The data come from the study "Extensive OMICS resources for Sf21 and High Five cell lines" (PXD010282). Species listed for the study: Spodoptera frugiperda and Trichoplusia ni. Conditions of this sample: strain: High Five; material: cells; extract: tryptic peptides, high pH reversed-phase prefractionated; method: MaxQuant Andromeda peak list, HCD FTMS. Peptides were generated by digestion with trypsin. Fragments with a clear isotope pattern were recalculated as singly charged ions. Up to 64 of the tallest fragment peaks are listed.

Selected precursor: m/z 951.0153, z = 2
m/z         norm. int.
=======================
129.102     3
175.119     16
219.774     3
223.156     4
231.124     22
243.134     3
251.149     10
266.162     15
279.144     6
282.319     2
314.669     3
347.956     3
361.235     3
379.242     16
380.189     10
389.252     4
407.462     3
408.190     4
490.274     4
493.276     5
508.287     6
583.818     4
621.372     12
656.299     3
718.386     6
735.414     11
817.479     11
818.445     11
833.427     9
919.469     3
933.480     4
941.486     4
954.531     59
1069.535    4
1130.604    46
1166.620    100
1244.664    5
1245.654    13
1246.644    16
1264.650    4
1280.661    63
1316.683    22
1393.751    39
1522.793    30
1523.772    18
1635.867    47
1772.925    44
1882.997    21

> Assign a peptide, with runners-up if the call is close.
#1 KHLEINPDHSIVETLR | secure, 99%

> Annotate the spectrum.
{"175.119": "y1", "389.252": "y3", "817.479": "y7", "954.531": "y8", "1166.620": "y10", "583.818": "y10²⁺", "1280.661": "y11", "1393.751": "y12", "1522.793": "y13", "1635.867": "y14", "818.445": "y14²⁺", "1772.925": "y15", "266.162": "b2", "379.242": "b3", "508.287": "b4", "621.372": "b5", "735.414": "b6", "361.235": "b3-H2O", "490.274": "b4-H2O", "718.386": "b6-NH3", "223.156": "internal HL-CO", "243.134": "internal LE", "251.149": "internal HL", "493.276": "internal HLEI"}

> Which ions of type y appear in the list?
y1, y3, y7, y8, y10, y11, y12, y13, y14 and y15.

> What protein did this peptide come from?
Heat shock protein 83 (A0A6M3Z4U2, Spodoptera frugiperda), residues 618 to 633; the same sequence is also encoded elsewhere (other genes: 3).